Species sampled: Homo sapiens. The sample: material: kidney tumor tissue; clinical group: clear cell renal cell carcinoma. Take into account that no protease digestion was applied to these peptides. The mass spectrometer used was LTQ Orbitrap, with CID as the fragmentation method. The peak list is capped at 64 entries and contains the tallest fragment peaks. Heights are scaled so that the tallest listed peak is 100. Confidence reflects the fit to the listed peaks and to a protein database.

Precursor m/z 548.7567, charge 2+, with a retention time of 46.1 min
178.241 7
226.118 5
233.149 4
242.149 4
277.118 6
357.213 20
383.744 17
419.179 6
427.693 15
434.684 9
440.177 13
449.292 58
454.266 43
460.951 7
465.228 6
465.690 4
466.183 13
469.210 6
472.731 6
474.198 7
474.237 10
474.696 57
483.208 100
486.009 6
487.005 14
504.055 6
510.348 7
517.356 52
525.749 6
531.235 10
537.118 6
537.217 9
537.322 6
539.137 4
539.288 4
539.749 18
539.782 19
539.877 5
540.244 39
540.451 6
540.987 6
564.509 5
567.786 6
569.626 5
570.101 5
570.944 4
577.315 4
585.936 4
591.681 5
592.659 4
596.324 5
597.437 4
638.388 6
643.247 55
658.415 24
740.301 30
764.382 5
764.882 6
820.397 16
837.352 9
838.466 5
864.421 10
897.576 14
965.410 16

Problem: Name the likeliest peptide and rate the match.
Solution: FEDHNPPQL
Match probability: 0.99

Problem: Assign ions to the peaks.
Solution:
  226.12 internal-PQ
  242.15 y2-H2O
  277.12 b2
  357.21 y3
  419.18 b7^2
  454.27 y4
  474.70 b8-NH3^2
  483.21 b8^2
  539.75 parent-H2O^2
  540.24 parent-NH3^2
  643.25 b5
  740.30 b6
  820.40 y7
  837.35 b7
  965.41 b8

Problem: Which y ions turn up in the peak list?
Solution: y3, y4 and y7.

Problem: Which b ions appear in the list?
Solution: b2, b5, b6, b7 and b8.

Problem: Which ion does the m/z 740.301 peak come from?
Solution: m/z: 740.301 | Ion: b6 | Description: the first 6 residues (FEDHNP), charge 1+